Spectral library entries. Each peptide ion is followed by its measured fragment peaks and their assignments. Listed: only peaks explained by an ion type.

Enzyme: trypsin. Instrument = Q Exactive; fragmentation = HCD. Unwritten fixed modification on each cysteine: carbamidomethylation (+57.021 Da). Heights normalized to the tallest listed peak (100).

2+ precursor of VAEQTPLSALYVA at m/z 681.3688
136.0760:100 <immonium Y>
143.1177:4 <a2>
171.1131:7 <b2>
183.1496:2 <int PL-CO>
189.1237:28 <y2>
201.0877:2 <int AE>
211.1450:2 <int PL>
235.1441:13 <int YV-CO>
249.1600:2 <int LY-CO>
263.1388:8 <int YV>
272.1611:3 <a3>
277.1558:3 <int LY>
280.1651:2 <int PLS-H2O>
298.1786:2 <int PLS>
300.1577:3 <b3>
352.1877:2 <y3>
369.2152:4 <int PLSA>
428.2170:2 <b4>
430.1965:2 <int AEQT>
435.2269:2 <int SALY>
482.2978:10 <int PLSAL>
511.2528:6 <b5-H2O>
529.2626:8 <b5>
645.3619:7 <int PLSALY>
739.3987:3 <b7>
808.4175:7 <b8-H2O>
826.4395:4 <b8>
879.4603:14 <b9-H2O>
897.4700:28 <b9>
992.5446:11 <b10-H2O>
1010.5521:21 <b10>
1155.6088:2 <b11-H2O>
1156.5967:1 <b11-NH3>
1173.6196:3 <b11>
Match confidence: confident, 99%

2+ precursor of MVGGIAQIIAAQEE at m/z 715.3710
101.0716:41 <immonium Q>
102.0555:51 <immonium E>
104.0533:15 <immonium M>
130.0501:16 <y1-H2O>
148.0607:57 <y1>
203.1216:40 <a2>
228.1353:20 <int GGI>
231.1182:20 <b2>
242.1501:20 <int GIA>
259.0929:100 <y2-H2O>
271.1403:25 <int AAQ>
277.1021:29 <y2>
299.1733:15 <int GGIA>
313.1870:19 <int IAQ>
329.1470:15 <int AQE>
387.1522:27 <y3-H2O>
458.2437:14 <b5>
657.3396:29 <b7>
770.4248:45 <b8>
883.5103:14 <b9>
Match confidence: confident, 99%

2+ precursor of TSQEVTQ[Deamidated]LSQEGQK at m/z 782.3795
101.0715:35 <immonium Q>
129.1024:6 <y1-H2O>
130.0864:3 <y1-NH3>
147.1128:8 <y1>
161.0926:6 <a2>
171.0762:4 <b2-H2O>
189.0871:6 <b2>
201.1232:3 <int VT>
215.1389:2 <int Q[Deamidated]L-CO>
216.0978:10 <int SQ>
230.1135:3 <int QE-CO>
231.0973:6 <int TQ[Deamidated]>
240.0985:4 <int QE-H2O>
243.1339:3 <int Q[Deamidated]L>
258.1088:21 <int QE>
299.1357:9 <b3-H2O>
317.1451:10 <b3>
332.1938:15 <y3>
345.1409:10 <int SQE>
357.1765:8 <int QEV>
418.1934:5 <a4>
428.1786:5 <b4-H2O>
429.1641:3 <b4-NH3>
444.2094:3 <y4-NH3>
446.1890:31 <b4>
461.2355:13 <y4>
517.2602:5 <a5>
527.2446:6 <b5-H2O>
545.2578:10 <b5>
572.2705:4 <y5-NH3>
589.2971:10 <y5>
628.2906:4 <b6-H2O>
676.3275:42 <y6>
679.3336:14 <y12-H2O^2>
757.3379:3 <b7-H2O>
789.4109:30 <y7>
918.4502:27 <y8>
1001.4905:4 <y9-H2O>
1002.4758:4 <y9-NH3>
1019.5016:100 <y9>
1101.5341:2 <y10-NH3>
1118.5702:36 <y10>
1229.5939:5 <y11-H2O>
1247.6146:23 <y11>
Match confidence: confident, 99%

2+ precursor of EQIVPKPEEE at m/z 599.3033
101.0719:8 <immonium Q>
102.0555:27 <a1>
148.0605:5 <y1>
240.0983:61 <b2-H2O>
241.0798:14 <b2-NH3>
258.1093:50 <b2>
259.0928:5 <y2-H2O>
341.2200:8 <int QIV>
353.1836:54 <b3-H2O>
355.1985:13 <int KPE>
356.1446:8 <int PEE>
371.1944:19 <b3>
503.1985:95 <y4>
631.2950:10 <y5>
728.3471:100 <y6>
827.4153:34 <y7>
940.4988:16 <y8>
Match confidence: confident, 99%